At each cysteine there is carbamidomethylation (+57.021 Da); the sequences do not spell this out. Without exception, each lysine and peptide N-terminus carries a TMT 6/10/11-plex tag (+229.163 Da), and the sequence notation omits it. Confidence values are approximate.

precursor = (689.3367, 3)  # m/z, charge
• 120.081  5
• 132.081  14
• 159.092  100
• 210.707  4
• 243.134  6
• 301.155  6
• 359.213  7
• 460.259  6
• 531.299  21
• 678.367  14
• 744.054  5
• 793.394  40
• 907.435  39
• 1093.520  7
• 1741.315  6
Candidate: ETAFDNWVIEEANWL
How sure: very high, 99%
Other candidates: -
Molecular formula: C93[13C]4H137N20[15N]O29 | Calculated mass: 2064.9996 Da | Mass error: -5.5 ppm | Bonds covered: 7 of 14 | Residues the ladder does not order: V8-L15
Interpreted peaks:
  359.21 b1
  460.26 b2
  531.30 b3
  678.37 b4
  793.39 b5
  907.44 b6
  1093.52 b7
  243.13 IE internal
  120.08 immonium F
  159.09 immonium W

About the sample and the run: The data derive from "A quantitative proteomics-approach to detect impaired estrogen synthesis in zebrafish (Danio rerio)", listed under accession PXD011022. Source organism: Danio rerio. Sample details: material: liver; time: 21 days exposure. Proteolysis was carried out with trypsin. Instrument used: Q Exactive.